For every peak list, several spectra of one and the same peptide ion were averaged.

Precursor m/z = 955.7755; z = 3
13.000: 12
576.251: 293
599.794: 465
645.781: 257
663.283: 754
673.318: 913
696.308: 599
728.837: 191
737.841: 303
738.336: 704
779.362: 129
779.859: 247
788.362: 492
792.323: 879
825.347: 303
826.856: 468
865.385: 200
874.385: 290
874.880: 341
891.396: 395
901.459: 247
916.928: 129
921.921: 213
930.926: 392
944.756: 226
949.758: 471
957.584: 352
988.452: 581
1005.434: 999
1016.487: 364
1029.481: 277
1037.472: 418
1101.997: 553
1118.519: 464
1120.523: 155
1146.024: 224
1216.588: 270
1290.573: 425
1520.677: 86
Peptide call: STVEQDKIDSIEETN[Deamidated]GLNVESGDQEK (almost certain, 99%)
Modified residues: deamidation on N15; Chemical formula: C116H189N31O53; Share of listed intensity explained: 79%; Bonds covered: 13 of 25; Order not fixed by the main ion series: S1-K7, S10-I11, N15-G16, G22-K26
Peak assignments:
13.000: 12 none
576.251: 293 y5
599.794: 465 b11-H2O^2
645.781: 257 y12^2
663.283: 754 y6
673.318: 913 b12^2
696.308: 599 y13^2
728.837: 191 b13-H2O^2
737.841: 303 b13^2
738.336: 704 none
779.362: 129 b14-H2O^2
779.859: 247 b14-NH3^2
788.362: 492 b7
792.323: 879 y7
825.347: 303 y15^2
826.856: 468 none
865.385: 200 b16-H2O^2
874.385: 290 b16^2
874.880: 341 b16^2 iso1
891.396: 395 y8
901.459: 247 b8
916.928: 129 none
921.921: 213 b17-H2O^2
930.926: 392 b17^2
944.756: 226 none
949.758: 471 p-H2O^3
957.584: 352 none
988.452: 581 none
1005.434: 999 y9
1016.487: 364 b9
1029.481: 277 none
1037.472: 418 b19^2
1101.997: 553 b20^2
1118.519: 464 y10
1120.523: 155 none
1146.024: 224 none
1216.588: 270 b11
1290.573: 425 y12
1520.677: 86 y14

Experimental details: Organism of origin: Zea mays. Tandem mass spectra were obtained by CID.